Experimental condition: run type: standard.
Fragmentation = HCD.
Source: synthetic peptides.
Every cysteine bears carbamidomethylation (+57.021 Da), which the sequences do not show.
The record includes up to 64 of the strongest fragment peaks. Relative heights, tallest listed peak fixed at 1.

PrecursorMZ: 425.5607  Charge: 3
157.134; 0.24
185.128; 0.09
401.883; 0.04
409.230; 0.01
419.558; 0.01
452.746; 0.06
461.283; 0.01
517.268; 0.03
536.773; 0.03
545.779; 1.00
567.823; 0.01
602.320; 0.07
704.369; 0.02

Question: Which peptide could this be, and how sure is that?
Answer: ALGESINEARSK
Probability correct: 99%

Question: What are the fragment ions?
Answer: a(2) = 157.134, b(2) = 185.128, y(11)^3+ = 401.883, y(7)^2+ = 409.230, prec-H2O^3+ = 419.558, y(8)^2+ = 452.746, y(4) = 461.283, y(9)^2+ = 517.268, y(10)-H2O^2+ = 536.773, y(10)^2+ = 545.779, y(11)^2+ = 602.320, y(6) = 704.369